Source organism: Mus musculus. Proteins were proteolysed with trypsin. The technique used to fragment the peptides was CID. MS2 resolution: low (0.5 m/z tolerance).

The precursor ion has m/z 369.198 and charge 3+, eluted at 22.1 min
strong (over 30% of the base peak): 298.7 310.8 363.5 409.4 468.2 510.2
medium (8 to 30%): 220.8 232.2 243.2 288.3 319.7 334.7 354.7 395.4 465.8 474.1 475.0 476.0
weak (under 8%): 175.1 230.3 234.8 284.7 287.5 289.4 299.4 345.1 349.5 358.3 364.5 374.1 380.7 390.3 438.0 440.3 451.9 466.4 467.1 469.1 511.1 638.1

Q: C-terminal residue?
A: Arginine, written R.

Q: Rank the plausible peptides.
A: [TMT6plex]-THQFMGR (confidence 0.98)

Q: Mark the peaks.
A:
175.1: y1
232.2: y2
298.7: b3²⁺
319.7: y5²⁺
345.1: y3-H2O
440.3: a2
466.4: b6²⁺
468.2: b2
469.1: b2 iso1
510.2: y4
511.1: y4 iso1
638.1: y5

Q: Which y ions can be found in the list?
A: y1, y2, y4 and y5.

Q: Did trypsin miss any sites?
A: No.

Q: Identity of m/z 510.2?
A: It is y4 at m/z 510.2: the last 4 residues (FMGR), charge 1+.

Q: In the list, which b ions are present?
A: b2, b3 and b6.